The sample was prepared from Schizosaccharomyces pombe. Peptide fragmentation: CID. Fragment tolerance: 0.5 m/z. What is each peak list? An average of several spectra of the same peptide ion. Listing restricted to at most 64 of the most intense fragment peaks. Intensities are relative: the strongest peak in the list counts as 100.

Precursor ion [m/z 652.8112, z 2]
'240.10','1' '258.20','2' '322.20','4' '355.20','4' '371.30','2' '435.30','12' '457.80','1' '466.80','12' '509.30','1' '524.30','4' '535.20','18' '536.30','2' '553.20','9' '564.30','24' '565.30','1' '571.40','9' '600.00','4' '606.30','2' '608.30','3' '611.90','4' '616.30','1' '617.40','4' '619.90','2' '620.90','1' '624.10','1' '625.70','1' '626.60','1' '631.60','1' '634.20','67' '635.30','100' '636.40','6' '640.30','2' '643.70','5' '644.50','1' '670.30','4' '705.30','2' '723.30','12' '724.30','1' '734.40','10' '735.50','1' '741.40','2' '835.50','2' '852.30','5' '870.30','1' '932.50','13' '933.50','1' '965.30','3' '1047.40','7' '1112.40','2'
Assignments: y2 (322.20), b3-18 (355.20), y3 (435.30), y8^2 (466.80), y9^2 (524.30), b5-18 (553.20), y4 (564.30), y4 iso1 (565.30), b5 (571.40), y5-18 (617.40), y5 (635.30), y5 iso1 (636.40), parent-18^2 (643.70), b6 (670.30), b7-18 (723.30), y6 (734.40), y6 iso1 (735.50), b7 (741.40), b8-18 (852.30), y8 (932.50), y8 iso1 (933.50), y9 (1047.40), b10-18 (1112.40)
Top hit: EQDPTVAEIM(ox)R
Probability correct: 0.99
Calculated monoisotopic mass: 1303.6078 Da; Backbone bonds with an ion: 7 of 10; Source protein: Probable serine hydroxymethyltransferase, cytosolic (SPAC24C9.12c, O13972); Protein positions: 14-24; Taxon: Schizosaccharomyces pombe